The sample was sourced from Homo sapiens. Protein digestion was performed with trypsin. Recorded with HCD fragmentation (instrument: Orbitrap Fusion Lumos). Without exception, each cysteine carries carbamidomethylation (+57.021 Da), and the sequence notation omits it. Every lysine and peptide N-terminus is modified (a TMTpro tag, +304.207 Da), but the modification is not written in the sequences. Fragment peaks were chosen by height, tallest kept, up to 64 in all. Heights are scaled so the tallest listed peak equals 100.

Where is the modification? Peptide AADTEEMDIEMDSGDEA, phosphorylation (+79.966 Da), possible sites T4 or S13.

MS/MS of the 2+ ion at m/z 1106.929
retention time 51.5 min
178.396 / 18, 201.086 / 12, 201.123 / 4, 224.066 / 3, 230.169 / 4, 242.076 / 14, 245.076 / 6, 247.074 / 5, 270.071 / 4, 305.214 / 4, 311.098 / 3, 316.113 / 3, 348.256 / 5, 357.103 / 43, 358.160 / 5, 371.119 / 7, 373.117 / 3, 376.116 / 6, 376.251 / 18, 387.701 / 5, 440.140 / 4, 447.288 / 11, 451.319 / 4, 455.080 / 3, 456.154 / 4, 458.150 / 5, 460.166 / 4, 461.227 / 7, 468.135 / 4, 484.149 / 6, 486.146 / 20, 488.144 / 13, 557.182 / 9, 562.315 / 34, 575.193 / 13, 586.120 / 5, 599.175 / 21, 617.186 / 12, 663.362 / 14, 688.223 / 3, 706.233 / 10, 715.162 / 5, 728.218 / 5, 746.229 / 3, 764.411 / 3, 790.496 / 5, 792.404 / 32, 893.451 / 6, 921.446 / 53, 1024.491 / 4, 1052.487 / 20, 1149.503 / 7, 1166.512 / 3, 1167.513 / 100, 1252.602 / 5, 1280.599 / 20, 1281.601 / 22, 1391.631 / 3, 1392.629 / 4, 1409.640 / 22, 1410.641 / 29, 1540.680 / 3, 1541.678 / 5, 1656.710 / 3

The modification resides on S13; written in full, AADTEEMDIEMDS[+79.9663]GDEA. Fits S13, not T4: b5 at 792.404, b6 at 921.446 and b8 at 1167.513.

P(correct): 0.99
Interpreted peaks: b1 = 376.251 | b2 = 447.288 | b3 = 562.315 | b4 = 663.362 | b5 = 792.404 | b6 = 921.446 | b7 = 1052.487 | b8 = 1167.513 | b9 = 1280.599 | b10 = 1409.640 | b11 = 1540.680 | y2-H2O = 201.086 | y3-H2O = 316.113 | y5-H3PO4 = 460.166 | y6-H3PO4 = 575.193 | y7-H3PO4 = 706.233 | b8-H2O = 1149.503 | b10-H2O = 1391.631 | a1 = 348.256 | a5 = 764.411 | a6 = 893.451 | a7 = 1024.491 | a9 = 1252.602 | int DE = 245.076 | int MD = 247.074 | int DIE = 358.160 | int EMD = 376.116 | int DS[+79.9663]GD = 455.080 | cleaved tag = 305.214 | b9 iso1 = 1281.601 | b10-H2O iso1 = 1392.629 | b10 iso1 = 1410.641 | b11 iso1 = 1541.678